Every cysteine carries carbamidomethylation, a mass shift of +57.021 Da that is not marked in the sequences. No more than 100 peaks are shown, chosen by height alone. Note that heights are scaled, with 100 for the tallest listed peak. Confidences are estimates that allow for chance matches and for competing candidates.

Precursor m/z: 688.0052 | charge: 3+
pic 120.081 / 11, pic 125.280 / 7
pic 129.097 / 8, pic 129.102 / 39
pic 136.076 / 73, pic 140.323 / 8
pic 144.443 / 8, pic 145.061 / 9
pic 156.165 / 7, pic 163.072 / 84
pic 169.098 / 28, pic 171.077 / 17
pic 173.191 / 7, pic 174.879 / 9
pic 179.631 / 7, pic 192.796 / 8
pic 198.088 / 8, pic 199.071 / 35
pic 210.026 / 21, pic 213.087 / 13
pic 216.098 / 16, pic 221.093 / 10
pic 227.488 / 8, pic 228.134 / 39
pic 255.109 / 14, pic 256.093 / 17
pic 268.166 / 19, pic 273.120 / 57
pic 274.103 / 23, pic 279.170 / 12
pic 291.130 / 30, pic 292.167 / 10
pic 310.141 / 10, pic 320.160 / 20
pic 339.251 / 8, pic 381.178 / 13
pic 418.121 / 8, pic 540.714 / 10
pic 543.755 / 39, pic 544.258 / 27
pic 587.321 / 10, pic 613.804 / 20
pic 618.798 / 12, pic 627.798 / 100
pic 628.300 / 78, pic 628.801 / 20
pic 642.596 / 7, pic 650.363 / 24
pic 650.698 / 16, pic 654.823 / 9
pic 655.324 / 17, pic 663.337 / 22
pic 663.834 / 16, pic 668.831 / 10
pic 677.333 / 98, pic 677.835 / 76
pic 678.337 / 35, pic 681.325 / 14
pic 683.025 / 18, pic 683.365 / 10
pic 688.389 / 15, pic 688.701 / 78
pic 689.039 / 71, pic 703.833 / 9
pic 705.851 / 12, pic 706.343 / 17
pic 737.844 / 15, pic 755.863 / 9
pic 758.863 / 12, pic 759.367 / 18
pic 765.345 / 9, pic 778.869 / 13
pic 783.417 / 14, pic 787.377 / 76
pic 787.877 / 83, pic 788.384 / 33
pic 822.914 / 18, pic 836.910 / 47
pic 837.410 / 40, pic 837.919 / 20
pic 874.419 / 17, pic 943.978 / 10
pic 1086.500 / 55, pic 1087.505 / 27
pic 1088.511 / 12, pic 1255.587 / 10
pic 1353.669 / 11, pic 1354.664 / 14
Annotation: 163.072 [y2+ +SG], 291.130 [y3+ +Q], 874.419 [b7+], 1086.500 [b9+ +PD], 543.755 [b9++], 627.798 [b11++ +PA], 1353.669 [b12+ +V], 677.333 [b12++], 758.863 [b13++ +Y], 787.377 [b14++ +G], 836.910 [b15++ +V], 145.061 [y2-H2O+], 273.120 [y3-H2O+], 274.103 [y3-NH3+], 618.798 [b11-H2O++], 778.869 [b14-NH3++], 169.098 [internal-PA], 198.088 [internal-QS-H2O], 213.087 [internal-PD], 216.098 [internal-QS], 221.093 [internal-YG], 228.134 [internal-VQ], 268.166 [internal-PAV], 310.141 [internal-PDP], 320.160 [internal-VYG], 381.178 [internal-PDPA], 587.321 [internal-PAVYGV], 136.076 [Imm-Y], 544.258 [b9++ isotope], 628.300 [b11++ isotope], 628.801 [b11++ 2nd isotope], 677.835 [b12++ isotope], 678.337 [b12++ 2nd isotope], 759.367 [b13++ isotope], 787.877 [b14++ isotope], 788.384 [b14++ 2nd isotope], 837.410 [b15++ isotope], 837.919 [b15++ 2nd isotope], 1087.505 [b9+ isotope], 1088.511 [b9+ 2nd isotope], 1354.664 [b12+ isotope]
Candidates, best first:
- DKRVQSCPDPAVYGVVQSG 99%
PTMs: only the fixed ones; Formula: C87H140N26O30S; Calculated mass: 2060.9949 Da; Mass error: -0.6 ppm; Matched intensity: 66%; Bond coverage: 9 of 18; Order not fixed by the main ion series: D1-C7, P8-D9, P10-A11, S18-G19

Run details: The peptides come from proteins digested with Asp-N. Instrument used: Orbitrap Exploris 480. Fragmentation used: HCD.